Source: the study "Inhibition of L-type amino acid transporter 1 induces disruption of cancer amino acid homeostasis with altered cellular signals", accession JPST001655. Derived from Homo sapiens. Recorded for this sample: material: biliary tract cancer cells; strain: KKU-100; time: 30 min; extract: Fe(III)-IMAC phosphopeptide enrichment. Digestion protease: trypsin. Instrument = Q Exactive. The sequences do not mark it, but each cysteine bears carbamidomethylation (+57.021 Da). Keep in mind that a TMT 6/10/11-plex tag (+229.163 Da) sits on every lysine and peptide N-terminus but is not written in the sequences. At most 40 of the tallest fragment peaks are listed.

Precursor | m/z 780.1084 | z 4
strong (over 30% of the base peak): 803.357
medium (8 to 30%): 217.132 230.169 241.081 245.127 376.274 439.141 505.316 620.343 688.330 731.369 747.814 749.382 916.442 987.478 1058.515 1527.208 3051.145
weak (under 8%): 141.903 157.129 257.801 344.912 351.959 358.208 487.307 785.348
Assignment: AEEEDLAAVPFLAS[+79.9663]DNEEEEDEK
Match confidence: probable
Modifications: phosphorylation on S14 | Error: +1.3 ppm | Source protein: E3 ubiquitin-protein ligase HERC2 (HERC2, O95714) | Location: 2915-2937 | Species: Homo sapiens | Observed mass: 3116.404 Da
Ions assigned: 217.132 [int PF-CO]; 230.169 [cleaved tag]; 245.127 [int PF]; 358.208 [int PFL]; 376.274 [y1]; 487.307 [y2-H2O]; 505.316 [y2]; 620.343 [y3]; 688.330 [b4]; 731.369 [y4-H2O]; 749.382 [y4]; 785.348 [b5-H2O]; 803.357 [b5]; 916.442 [b6]; 987.478 [b7]; 1058.515 [b8]